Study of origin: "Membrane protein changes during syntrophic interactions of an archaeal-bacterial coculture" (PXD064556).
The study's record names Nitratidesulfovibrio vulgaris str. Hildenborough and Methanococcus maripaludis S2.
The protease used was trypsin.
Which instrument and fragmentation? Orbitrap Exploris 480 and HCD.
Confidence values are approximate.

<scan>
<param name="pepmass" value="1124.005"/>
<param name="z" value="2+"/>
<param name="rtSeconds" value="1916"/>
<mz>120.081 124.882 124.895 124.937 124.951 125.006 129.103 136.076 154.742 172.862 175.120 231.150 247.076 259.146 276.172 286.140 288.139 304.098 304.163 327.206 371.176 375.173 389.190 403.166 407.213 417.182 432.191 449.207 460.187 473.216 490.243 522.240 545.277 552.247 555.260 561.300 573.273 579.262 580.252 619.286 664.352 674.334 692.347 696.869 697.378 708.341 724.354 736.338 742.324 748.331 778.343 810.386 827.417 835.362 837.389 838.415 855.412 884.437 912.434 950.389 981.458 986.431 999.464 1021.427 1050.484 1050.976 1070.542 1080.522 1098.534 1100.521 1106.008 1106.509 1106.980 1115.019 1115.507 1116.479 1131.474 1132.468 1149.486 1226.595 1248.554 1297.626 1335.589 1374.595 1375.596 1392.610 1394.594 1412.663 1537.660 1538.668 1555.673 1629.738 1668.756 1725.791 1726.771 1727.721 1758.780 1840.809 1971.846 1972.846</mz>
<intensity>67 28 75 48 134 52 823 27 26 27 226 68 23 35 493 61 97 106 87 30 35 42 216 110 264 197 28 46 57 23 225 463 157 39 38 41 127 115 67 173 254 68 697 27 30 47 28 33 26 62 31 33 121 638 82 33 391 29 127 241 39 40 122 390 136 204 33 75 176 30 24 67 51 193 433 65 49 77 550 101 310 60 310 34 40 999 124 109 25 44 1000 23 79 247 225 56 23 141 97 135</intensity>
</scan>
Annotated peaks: y1 +R (175.120), y2 +E (304.163), y3 +W (490.243), y4 +E (619.286), y5 +E (748.331), y6 +S (835.362), y7 +D (950.389), y8 +A (1021.427), y9 +Q (1149.486), y10 +V (1248.554), y11 +S (1335.589), y12 +G (1392.610), y13 +Y (1555.673), y13++ (778.343), y14 +I (1668.756), y15 +G (1725.791), y16 +D (1840.809), y17 +M (1971.846), y17++ (986.431), y18++ +K (1050.484), b2 +FK (276.172), b3 +M (407.213), b4 +D (522.240), b5 +G (579.262), b6 +I (692.347), b7 +Y (855.412), b8 +G (912.434), b9 +S (999.464), b10 +V (1098.534), b11 +Q (1226.595), b12 +A (1297.626), b13 +D (1412.663), y3-NH3 (473.216), y9-H2O (1131.474), y9-NH3 (1132.468), y12-H2O (1374.595), y13-H2O (1537.660), b2-NH3 (259.146), b6-H2O (674.334), b9-H2O (981.458), b10-H2O (1080.522), a6 (664.352), a7 (827.417), a8 (884.437), a10 (1070.542), precursor-NH3++ (1115.507), internal-MD (247.076), internal-DGI (286.140), internal-MDG (304.098), internal-KMD (375.173), internal-MDGI (417.182), internal-KMDG (432.191), internal-DGIY (449.207), immonium F (120.081), immonium Y (136.076), y12-H2O isotope (1375.596), y13-H2O isotope (1538.668), y17 isotope (1972.846)
Proposed sequence: FKMDGIYGSVQADSEEWER (confidence 99%)
Modified residues: none
Chemical formula: C98H143N25O34S
Monoisotopic mass: 2245.9950 Da
Intensity explained: 75%
Bond coverage: 18 of 18
Protein: Porin (DVU_0799, Q72DY0)
Observed mass: 2245.995 Da